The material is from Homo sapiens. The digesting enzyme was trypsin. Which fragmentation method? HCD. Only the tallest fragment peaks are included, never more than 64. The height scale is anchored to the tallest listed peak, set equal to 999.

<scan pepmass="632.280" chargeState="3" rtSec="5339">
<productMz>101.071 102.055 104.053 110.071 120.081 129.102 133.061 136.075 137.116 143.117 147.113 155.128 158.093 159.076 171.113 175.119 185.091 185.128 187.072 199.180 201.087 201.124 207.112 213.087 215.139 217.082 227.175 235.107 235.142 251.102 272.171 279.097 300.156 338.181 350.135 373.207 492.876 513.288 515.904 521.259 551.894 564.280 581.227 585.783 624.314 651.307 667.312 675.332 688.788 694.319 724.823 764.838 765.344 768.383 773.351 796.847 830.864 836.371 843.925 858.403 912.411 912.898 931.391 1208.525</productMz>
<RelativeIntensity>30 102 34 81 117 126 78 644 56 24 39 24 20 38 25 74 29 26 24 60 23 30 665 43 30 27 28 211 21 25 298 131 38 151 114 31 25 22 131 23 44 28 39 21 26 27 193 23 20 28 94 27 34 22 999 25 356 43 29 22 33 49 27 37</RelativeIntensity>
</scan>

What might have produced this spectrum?
AYDPDYERAYSPEYR [99%]

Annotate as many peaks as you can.
175.119 -> y1 | 338.181 -> y2 | 564.280 -> y4 | 651.307 -> y5 | 521.259 -> y8^2+ | 585.783 -> y9^2+ | 667.312 -> y10^2+ | 724.823 -> y11^2+ | 773.351 -> y12^2+ | 515.904 -> y12^3+ | 830.864 -> y13^2+ | 235.107 -> b2 | 350.135 -> b3 | 158.093 -> y1-NH3 | 764.838 -> y12-NH3^2+ | 207.112 -> a2 | 185.091 -> internal SP | 213.087 -> internal DP | 251.102 -> internal YS | 279.097 -> internal YD | 102.055 -> imm E | 136.075 -> imm Y | 765.344 -> y12-NH3^2+ iso1